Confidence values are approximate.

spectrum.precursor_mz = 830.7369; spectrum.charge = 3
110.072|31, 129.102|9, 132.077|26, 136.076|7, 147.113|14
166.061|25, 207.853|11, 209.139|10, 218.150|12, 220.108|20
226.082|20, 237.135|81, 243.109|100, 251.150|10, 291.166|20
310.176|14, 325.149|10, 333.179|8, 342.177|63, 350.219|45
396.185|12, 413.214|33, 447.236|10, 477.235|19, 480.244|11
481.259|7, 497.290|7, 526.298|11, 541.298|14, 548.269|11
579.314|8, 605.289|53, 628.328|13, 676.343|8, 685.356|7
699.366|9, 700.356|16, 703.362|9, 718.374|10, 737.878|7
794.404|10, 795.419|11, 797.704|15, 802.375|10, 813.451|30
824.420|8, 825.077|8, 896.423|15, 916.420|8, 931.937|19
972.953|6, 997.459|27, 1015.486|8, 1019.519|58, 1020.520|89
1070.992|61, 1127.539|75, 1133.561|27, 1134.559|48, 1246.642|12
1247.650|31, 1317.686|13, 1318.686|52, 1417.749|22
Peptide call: VHLFMAGGYDDRIPENVEHYK (99%)
Modifications: none
Chemical formula: C112H164N30O33S
Theoretical neutral mass: 2489.1798 Da
Mass error: +3.6 ppm
Intensity explained: 32%
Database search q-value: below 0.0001
Organism: Mus musculus
Measured neutral mass: 2489.189 Da
Fragment annotation:
110.072,immonium H
129.102,y(1)-H2O
136.076,immonium Y
147.113,y(1)
209.139,a(2)
237.135,b(2)
310.176,y(2)
350.219,b(3)
447.236,y(3)
497.290,b(4)
628.328,b(5)
699.366,b(6)
700.356,y(11)^2
896.423,y(15)^2
931.937,y(16)^2
997.459,y(17)^2
1015.486,y(8)
1070.992,y(18)^2
1127.539,y(19)^2

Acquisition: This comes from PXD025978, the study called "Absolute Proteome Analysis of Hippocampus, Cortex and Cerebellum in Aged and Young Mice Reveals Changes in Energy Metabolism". Derived from Mus musculus. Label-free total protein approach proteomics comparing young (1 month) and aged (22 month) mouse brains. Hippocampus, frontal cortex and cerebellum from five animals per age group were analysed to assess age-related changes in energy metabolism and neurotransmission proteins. Sample conditions: strain: C57BL/10J; extract: SDS lysate, MED FASP LysC and trypsin digest. The digesting enzyme was trypsin. The instrument was Q Exactive HF, and the fragmentation method was HCD.